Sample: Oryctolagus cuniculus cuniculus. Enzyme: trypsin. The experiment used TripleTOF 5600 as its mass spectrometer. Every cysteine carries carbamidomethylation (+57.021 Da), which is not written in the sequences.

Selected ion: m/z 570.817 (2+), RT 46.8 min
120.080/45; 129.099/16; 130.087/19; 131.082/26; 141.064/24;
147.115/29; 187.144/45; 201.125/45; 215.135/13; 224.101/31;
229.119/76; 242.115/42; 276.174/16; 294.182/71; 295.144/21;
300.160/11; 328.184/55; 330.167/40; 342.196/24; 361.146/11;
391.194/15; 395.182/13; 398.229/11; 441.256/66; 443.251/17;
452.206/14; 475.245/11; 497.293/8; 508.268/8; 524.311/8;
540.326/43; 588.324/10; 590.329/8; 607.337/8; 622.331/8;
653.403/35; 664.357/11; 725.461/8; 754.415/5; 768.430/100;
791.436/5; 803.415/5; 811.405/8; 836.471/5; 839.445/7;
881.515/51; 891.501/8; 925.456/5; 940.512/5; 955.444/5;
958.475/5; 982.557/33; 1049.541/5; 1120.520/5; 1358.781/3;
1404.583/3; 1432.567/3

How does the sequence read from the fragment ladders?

Precursor m/z = 570.817, charge = 2+, neutral mass = 1139.619 Da.

y series (read from the C-terminus; start 19.018, water plus a proton):
y1 147.115: +128.097 = K
y2 294.182: +147.067 = F
y3 441.256: +147.074 = F
y4 540.326: +99.070 = V
y5 653.403: +113.077 = L/I
y6 768.430: +115.027 = D
y7 881.515: +113.085 = L/I
y8 982.557: +101.042 = T
End of the y ladder to MH+: 158.07 = perhaps A + S, or G + T (order unknown)

Combined: <gap 158.07>TLDLVFFK. These steps give only the mass of each gap. I and L are not distinguished.

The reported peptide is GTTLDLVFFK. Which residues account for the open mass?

Gap 158.07 -> GT (158.069)
Calculated mass 1139.623 Da; observed 1139.619 Da.

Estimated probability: 99%
Ion assignments: immonium F at 120.080; y1-NH3 at 130.087; a2 at 131.082; b2-H2O at 141.064; y1 at 147.115; int. LD-CO at 201.125; int. LD at 229.119; b3-H2O at 242.115; y2 at 294.182; int. FF at 295.144; int. TLD at 330.167; y3 at 441.256; int. TLDL at 443.251; y4 at 540.326; y5 at 653.403; y6 at 768.430; y7 at 881.515; y8 at 982.557